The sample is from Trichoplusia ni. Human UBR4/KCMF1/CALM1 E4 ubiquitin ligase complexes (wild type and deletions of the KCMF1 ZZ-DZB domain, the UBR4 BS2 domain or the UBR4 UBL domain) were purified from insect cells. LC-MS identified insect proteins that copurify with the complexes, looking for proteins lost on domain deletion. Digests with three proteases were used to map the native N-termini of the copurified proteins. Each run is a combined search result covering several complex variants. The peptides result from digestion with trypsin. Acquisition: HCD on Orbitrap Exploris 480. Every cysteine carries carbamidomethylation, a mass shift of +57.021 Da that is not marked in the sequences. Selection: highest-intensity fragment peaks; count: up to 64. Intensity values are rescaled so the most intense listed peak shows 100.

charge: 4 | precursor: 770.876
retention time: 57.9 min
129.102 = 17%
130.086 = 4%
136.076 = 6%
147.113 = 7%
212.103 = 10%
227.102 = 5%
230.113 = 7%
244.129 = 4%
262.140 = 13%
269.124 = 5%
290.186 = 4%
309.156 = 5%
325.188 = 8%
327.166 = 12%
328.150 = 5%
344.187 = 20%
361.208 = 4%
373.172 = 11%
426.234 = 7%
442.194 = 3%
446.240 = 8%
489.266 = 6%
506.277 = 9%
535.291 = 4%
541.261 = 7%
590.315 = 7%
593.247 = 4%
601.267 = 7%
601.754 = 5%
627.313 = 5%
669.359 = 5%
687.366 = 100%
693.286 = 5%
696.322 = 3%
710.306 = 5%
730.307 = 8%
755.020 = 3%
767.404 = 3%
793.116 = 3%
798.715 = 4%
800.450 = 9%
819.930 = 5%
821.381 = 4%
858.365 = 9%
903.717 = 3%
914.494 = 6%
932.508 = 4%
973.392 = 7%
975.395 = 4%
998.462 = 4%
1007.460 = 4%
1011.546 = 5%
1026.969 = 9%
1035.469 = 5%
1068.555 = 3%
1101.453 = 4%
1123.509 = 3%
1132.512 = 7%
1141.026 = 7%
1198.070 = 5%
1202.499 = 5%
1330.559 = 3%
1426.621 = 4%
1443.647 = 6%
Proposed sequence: KDEPMEQDQTQIKPETNGPNLPTQVDK
Estimated confidence: high
Modifications: none; Calculated mass: 3079.4768 Da; Explained intensity: 81%; Backbone bonds with an ion: 19 of 26; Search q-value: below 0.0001; Protein match: SWI/SNF-related matrix-associated actin-dependent regulator of chromatin subfamily E member 1-like isoform X1 (LOC113500358, A0A7E5W8B8); Location: 395-421; Species: Trichoplusia ni; Observed mass: 3079.475 Da; Order not shown by the fragments: K1-D2, P4-M5, K13-G18
Interpreted peaks:
129.102 = 17% y1-H2O
130.086 = 4% y1-NH3
136.076 = 6% ?
147.113 = 7% y1
212.103 = 10% internal PN
227.102 = 5% b2-NH3
230.113 = 7% internal QT
244.129 = 4% b2
262.140 = 13% y2
269.124 = 5% internal NGP
290.186 = 4% ?
309.156 = 5% internal PTQ-H2O
325.188 = 8% internal PNL
327.166 = 12% internal PTQ
328.150 = 5% internal PET
344.187 = 20% y6++
361.208 = 4% y3
373.172 = 11% b3
426.234 = 7% internal NLPT
442.194 = 3% internal PETN
446.240 = 8% ?
489.266 = 6% y4
506.277 = 9% y9++
535.291 = 4% ?
541.261 = 7% internal PTQVD
590.315 = 7% y5
593.247 = 4% ?
601.267 = 7% b5
601.754 = 5% b10++
627.313 = 5% ?
669.359 = 5% y6-H2O
687.366 = 100% y6
693.286 = 5% ?
696.322 = 3% ?
710.306 = 5% ?
730.307 = 8% b6
755.020 = 3% ?
767.404 = 3% ?
793.116 = 3% ?
798.715 = 4% b21+++
800.450 = 9% y7
819.930 = 5% ?
821.381 = 4% ?
858.365 = 9% b7
903.717 = 3% ?
914.494 = 6% y8
932.508 = 4% ?
973.392 = 7% b8
975.395 = 4% ?
998.462 = 4% ?
1007.460 = 4% ?
1011.546 = 5% y9
1026.969 = 9% b18-NH3++
1035.469 = 5% b18++
1068.555 = 3% ?
1101.453 = 4% b9
1123.509 = 3% ?
1132.512 = 7% b20-NH3++
1141.026 = 7% b20++
1198.070 = 5% ?
1202.499 = 5% b10
1330.559 = 3% b11
1426.621 = 4% b12-NH3
1443.647 = 6% b12